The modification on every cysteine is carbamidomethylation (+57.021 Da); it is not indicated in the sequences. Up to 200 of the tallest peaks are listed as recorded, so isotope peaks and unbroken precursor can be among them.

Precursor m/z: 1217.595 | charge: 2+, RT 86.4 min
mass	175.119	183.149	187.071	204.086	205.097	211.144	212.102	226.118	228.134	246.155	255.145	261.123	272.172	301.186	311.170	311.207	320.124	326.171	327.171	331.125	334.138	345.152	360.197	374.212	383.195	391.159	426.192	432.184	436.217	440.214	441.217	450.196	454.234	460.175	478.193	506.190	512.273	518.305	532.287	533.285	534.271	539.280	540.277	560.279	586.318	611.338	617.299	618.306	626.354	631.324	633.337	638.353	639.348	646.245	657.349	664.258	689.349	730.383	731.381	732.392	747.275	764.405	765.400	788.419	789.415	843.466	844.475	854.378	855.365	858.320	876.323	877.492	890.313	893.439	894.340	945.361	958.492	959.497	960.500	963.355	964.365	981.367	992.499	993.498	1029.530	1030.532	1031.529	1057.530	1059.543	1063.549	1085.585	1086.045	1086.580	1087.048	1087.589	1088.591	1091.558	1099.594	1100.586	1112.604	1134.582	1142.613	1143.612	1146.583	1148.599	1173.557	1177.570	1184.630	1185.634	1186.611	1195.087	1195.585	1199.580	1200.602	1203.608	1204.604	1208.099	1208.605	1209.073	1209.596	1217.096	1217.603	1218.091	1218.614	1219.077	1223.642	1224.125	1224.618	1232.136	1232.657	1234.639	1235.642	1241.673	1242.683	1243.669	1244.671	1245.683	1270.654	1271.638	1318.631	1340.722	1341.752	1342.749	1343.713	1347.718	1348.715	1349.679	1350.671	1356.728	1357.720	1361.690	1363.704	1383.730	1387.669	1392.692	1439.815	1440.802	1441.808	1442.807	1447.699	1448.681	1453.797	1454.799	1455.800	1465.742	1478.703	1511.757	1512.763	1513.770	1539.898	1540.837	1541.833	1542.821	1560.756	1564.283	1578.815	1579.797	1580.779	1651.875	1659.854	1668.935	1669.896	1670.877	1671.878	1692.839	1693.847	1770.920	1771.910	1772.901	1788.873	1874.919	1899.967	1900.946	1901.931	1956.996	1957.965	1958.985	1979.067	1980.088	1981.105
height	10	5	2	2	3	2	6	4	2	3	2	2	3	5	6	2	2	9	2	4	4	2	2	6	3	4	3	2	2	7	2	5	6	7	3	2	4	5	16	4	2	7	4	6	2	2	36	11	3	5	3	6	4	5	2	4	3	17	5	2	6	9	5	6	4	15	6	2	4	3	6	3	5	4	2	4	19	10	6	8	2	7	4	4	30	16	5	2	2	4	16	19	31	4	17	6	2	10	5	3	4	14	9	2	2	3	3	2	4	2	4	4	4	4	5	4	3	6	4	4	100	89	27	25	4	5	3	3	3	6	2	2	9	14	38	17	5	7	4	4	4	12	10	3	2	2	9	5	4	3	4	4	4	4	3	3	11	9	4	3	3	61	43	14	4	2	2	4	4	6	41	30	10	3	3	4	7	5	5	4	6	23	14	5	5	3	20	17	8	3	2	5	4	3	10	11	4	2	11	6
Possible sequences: {"SADGFGETESPITLADLLGGEQAR": "near certain"}
Modified residues: none
Theoretical neutral mass: 2433.1660 Da
Explained intensity: 40%
From protein: Ryanodine receptor (A0A7M7T6K6)
Residues: 4613-4636
Species: Nasonia vitripennis
Observed mass: 2433.175 Da
Residues whose order the peaks leave open: S1-G4, T8-E9, G20-E21
Fragment assignments:
- y14, 1453.80
- y14 M+1, 1454.80
- y15, 1540.84
- y12, 1243.67
- y6, 617.30
- y10, 1029.53
- y15 M+1, 1541.83
- y17, 1770.92
- y9, 958.49
- y7, 730.38
- y12 M+1, 1244.67
- y17 M+1, 1771.91
- y10 M+1, 1030.53
- y8, 843.47
- y14 M+2, 1455.80
- y11, 1142.61
- y6 M+1, 618.31
- y1, 175.12
- y9 M+1, 959.50
- y19, 1957.00
- y11 M+1, 1143.61
- y17 M+2, 1772.90
- b10-H2O, 963.36
- b5-H2O, 460.18
- b10, 981.37
- y9 M+2, 960.50
- y8 M+1, 844.48
- y5, 560.28
- b9-H2O, 876.32
- y3, 374.21
- y12 M+2, 1245.68
- y7 M+1, 731.38
- a5, 450.20
- b7-H2O, 646.25
- y18, 1899.97
- internal-PI-CO, 183.15
- y10 M+2, 1031.53
- y16-H2O, 1651.88
- b7, 664.26
- y13, 1356.73
- internal-FGE, 334.14
- b4, 331.13
- p-NH3++, 1209.07
- internal-ADGF, 391.16
- internal-GF, 205.10
- y13 M+1, 1357.72
- b5, 478.19
- y2, 246.16
- b19, 1874.92
- internal-PITLAD, 611.34
- b10-H2O M+1, 964.37
- internal-PI, 211.14
- b9, 894.34
- internal-LGG, 228.13
- internal-AD, 187.07
- internal-DGF, 320.12
Looks chimeric with: AGPLDPNVEVVVGVPSIYLTYTK, 2+, precursor 1216.16. Ions: b3 226.12, y4 512.27, y6 788.42, b9 893.44, b10 992.50, y9 1085.59, y11 1241.67, y13 1439.82

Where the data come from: Taxonomy: Nasonia vitripennis. The peptides come from proteins digested with trypsin. The spectra were recorded on Q Exactive HF.